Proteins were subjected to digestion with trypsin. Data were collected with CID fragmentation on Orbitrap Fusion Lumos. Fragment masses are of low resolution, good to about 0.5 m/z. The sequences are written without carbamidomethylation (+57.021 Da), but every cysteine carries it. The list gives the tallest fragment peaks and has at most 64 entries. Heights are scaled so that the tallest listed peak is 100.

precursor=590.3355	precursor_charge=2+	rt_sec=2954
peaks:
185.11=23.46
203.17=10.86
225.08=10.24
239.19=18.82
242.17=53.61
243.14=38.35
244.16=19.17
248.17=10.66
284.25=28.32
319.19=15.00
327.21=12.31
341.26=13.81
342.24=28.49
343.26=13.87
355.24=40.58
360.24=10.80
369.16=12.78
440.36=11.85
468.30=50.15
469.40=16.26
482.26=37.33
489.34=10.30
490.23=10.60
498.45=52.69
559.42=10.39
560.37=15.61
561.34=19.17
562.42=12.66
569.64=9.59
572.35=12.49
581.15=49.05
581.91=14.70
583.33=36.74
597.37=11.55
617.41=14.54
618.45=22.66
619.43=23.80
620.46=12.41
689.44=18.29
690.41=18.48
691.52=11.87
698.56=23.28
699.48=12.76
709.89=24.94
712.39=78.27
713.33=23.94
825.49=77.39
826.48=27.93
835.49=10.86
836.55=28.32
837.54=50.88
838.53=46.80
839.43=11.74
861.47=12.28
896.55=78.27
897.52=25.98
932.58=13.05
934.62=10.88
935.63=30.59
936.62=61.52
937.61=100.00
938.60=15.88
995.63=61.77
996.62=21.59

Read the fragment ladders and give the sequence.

Precursor record: m/z 590.3355 | charge 2+ | neutral mass 1178.656 Da.

Reading from the C-terminal end, the y series starts at water plus a proton (19.018):
y2 248.17: +229.15 = a gap (could be D + N, or K/Q + T, in either order)
y3 319.19: +71.02 = A
y4 482.26: +163.07 = Y
y5 583.33: +101.07 = T
y6 712.39: +129.06 = E
y7 825.49: +113.10 = L/I
y8 896.55: +71.06 = A
y9 995.63: +99.08 = V
The gap from the last y ion to the whole peptide (MH+) is 184.03, which corresponds to a gap (could be A + L/I, or P + S, in either order)

b ions, from the N-terminus, starting at a proton (1.007):
b2 185.11: +184.10 = a gap (could be A + L/I, or P + S, in either order)
b3 284.25: +99.14 = V
b4 355.24: +70.99 = A
b5 468.30: +113.06 = L/I
b6 597.37: +129.07 = E
b7 698.56: +101.19 = T
b8 861.47: +162.91 = Y
b9 932.58: +71.11 = A
From the final b ion to the full peptide (MH+, water subtracted): 229.07 = a gap (could be D + N, or K/Q + T, in either order)

These steps get as far as {184.10}VALETYA{229.15}, leaving the gaps open. L is written for L/I.

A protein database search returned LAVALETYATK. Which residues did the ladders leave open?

184.10 Da is LA, whose residues add up to 184.121.
229.15 Da is TK, whose residues add up to 229.143.
The peptide's calculated mass is 1178.655 Da.

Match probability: 99%
Labelled peaks: b2 185.11, y2 248.17, b3 284.25, y3 319.19, a4 327.21, b4 355.24, b5 468.30, b5 13C 469.40, y4 482.26, y9++ 498.45, p-H2O++ 581.15, y5 583.33, b6 597.37, b7 698.56, b7 13C 699.48, y6 712.39, y6 13C 713.33, y7 825.49, y7 13C 826.48, b8 861.47, y8 896.55, y8 13C 897.52, b9 932.58, y9 995.63, y9 13C 996.62